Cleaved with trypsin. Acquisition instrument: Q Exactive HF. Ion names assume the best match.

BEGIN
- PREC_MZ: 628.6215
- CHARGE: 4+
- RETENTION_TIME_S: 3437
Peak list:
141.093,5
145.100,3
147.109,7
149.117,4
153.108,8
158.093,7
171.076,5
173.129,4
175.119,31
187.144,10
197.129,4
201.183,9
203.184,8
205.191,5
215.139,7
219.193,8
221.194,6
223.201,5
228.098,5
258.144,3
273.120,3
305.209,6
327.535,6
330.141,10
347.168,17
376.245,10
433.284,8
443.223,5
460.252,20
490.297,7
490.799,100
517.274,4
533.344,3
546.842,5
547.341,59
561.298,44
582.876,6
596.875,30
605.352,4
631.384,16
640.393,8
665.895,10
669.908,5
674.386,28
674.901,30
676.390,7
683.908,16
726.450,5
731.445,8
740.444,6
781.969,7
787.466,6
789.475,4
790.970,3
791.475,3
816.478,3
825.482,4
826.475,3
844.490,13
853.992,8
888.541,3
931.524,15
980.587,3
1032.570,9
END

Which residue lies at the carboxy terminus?
Arginine (R).

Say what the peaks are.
{"y1 +R": 175.119, "y3 +GD": 347.168, "y4 +I": 460.252, "y5 +T": 561.298, "y6 +L": 674.386, "y7 +L": 787.466, "y8 +G": 844.490, "y9 +S": 931.524, "y10 +T": 1032.570, "b1 +[+304.2054]-A": 376.245, "b3++ +GK[+304.2054]": 433.284, "b4 +D": 980.587, "b4++": 490.799, "b5++ +L": 547.341, "b6++ +V": 596.875, "b7++ +S": 640.393, "b8++ +S": 683.908, "b9++ +L": 740.444, "b10++ +T": 790.970, "y1-NH3": 158.093, "y2-NH3": 273.120, "y3-NH3": 330.141, "y4-NH3": 443.223, "y8-H2O": 826.475, "b7-H2O++": 631.384, "b8-H2O++": 674.901, "b9-H2O++": 731.445, "b10-H2O++": 781.969, "b11-H2O++": 825.482, "b12-H2O++": 853.992, "internal LT-CO": 187.144, "internal LT-H2O": 197.129, "internal LT": 215.139, "internal SGL": 258.144, "internal GK[+304.2054]D": 605.352, "tag ion": 305.209, "b10++ isotope": 791.475}

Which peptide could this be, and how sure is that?
  [+304.2054]-AGK[+304.2054]DLVSSLTSGLLTIGDR: secure, 99%

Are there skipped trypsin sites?
Total missed: 1 (after K3).

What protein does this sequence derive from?
ATP-citrate synthase (ACLY, A0A452FSK9), residues 916 to 934.